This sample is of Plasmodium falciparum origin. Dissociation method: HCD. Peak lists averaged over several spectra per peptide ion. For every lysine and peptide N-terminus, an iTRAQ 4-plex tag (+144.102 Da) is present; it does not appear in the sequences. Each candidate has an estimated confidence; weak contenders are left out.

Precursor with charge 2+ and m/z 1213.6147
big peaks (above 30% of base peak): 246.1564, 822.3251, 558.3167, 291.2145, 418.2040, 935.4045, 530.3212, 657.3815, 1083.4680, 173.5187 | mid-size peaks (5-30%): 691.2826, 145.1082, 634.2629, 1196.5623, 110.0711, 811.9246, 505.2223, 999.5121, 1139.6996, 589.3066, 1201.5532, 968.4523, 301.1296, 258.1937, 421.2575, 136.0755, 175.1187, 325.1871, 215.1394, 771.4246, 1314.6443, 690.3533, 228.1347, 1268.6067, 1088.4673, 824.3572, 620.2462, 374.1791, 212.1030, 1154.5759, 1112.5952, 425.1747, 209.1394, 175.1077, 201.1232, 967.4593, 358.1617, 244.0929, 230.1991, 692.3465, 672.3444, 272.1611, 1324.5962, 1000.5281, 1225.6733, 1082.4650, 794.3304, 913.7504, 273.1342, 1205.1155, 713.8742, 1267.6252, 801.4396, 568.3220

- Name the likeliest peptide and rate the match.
  1. IYHVNNNIIITYSGFDGDAR - firm

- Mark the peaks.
  Imm-H at 110.0711; Imm-Y at 136.0755; intact tag at 145.1082; y1 at 175.1187; a1 at 230.1991; int GDA at 244.0929; y2 at 246.1564; b1 at 258.1937; y4 at 418.2040; b2 at 421.2575; a3 at 530.3212; b3 at 558.3167; b4 at 657.3815; b5 at 771.4246; y8 at 824.3572; b7 at 999.5121; b7 13C at 1000.5281; y10 at 1088.4673; b8 at 1112.5952; y11 at 1201.5532; p-17^2+ at 1205.1155; b9 at 1225.6733; y12 at 1314.6443